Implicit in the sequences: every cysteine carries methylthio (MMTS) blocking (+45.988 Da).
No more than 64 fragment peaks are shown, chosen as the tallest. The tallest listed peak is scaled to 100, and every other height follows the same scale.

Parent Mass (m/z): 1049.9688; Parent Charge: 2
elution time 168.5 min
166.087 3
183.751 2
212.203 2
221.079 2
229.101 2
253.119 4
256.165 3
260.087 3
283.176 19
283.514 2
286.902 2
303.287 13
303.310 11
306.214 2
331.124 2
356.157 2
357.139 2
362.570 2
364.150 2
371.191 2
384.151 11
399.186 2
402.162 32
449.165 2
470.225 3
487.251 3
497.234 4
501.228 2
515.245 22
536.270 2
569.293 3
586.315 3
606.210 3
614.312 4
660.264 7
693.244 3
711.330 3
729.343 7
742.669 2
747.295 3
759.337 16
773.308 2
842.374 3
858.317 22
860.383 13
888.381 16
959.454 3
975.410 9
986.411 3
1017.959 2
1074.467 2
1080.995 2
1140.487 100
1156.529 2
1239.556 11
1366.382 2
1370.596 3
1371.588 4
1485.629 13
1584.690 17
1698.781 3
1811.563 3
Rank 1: SGDAAIVDMVPGKPMCVESF - very high
Theoretical neutral mass: 2097.9243 Da
Matched intensity: 74%
Source protein: Elongation factor 1-alpha 1 (Eef1a1, P10126)
Residues: 396-415
Organism: Mus musculus
Cleavage: one end was not made by the enzyme
Explained peaks:
166.087 3 y1
183.751 2 ?
212.203 2 ?
221.079 2 ?
229.101 2 int PM
253.119 4 y2
256.165 3 int AAI
260.087 3 b3
283.176 19 int PGK
283.514 2 ?
286.902 2 ?
303.287 13 ?
303.310 11 ?
306.214 2 ?
331.124 2 b4
356.157 2 ?
357.139 2 ?
362.570 2 ?
364.150 2 y3-H2O
371.191 2 int DAAI
384.151 11 b5-H2O
399.186 2 ?
402.162 32 b5
449.165 2 ?
470.225 3 ?
487.251 3 a6
497.234 4 b6-H2O
501.228 2 ?
515.245 22 b6
536.270 2 ?
569.293 3 ?
586.315 3 a7
606.210 3 int PMCVE
614.312 4 b7
660.264 7 int PGKPMC
693.244 3 int PMCVES
711.330 3 b8-H2O
729.343 7 b8
742.669 2 ?
747.295 3 ?
759.337 16 ?
773.308 2 ?
842.374 3 b9-H2O
858.317 22 y7
860.383 13 b9
888.381 16 ?
959.454 3 b10
975.410 9 ?
986.411 3 y8
1017.959 2 ?
1074.467 2 ?
1080.995 2 ?
1140.487 100 y10
1156.529 2 ?
1239.556 11 y11
1366.382 2 ?
1370.596 3 y12
1371.588 4 y12 iso1
1485.629 13 y13
1584.690 17 y14
1698.781 3 ?
1811.563 3 ?

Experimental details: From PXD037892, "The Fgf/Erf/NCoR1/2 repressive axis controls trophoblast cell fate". Species sampled: Mus musculus. Anti-FLAG M2 co-immunoprecipitation from nuclear extracts of Tbl1x-3xFlag trophoblast stem cells; on-bead trypsin/LysC digestion; nano RSLC coupled to Orbitrap Fusion Lumos or Q Exactive HF. Recorded for this sample: strain: TSGFP trophoblast stem cell line; material: trophoblast stem cells; genotype: Tbl1x-3xFlag overexpression; treatment: PD0325901; dose: 3 µM; extract: anti-FLAG co-immunoprecipitation of nuclear extract, on-bead digest; method: Q Exactive HF. Digestion of the proteins employed trypsin. Fragmentation was carried out by HCD.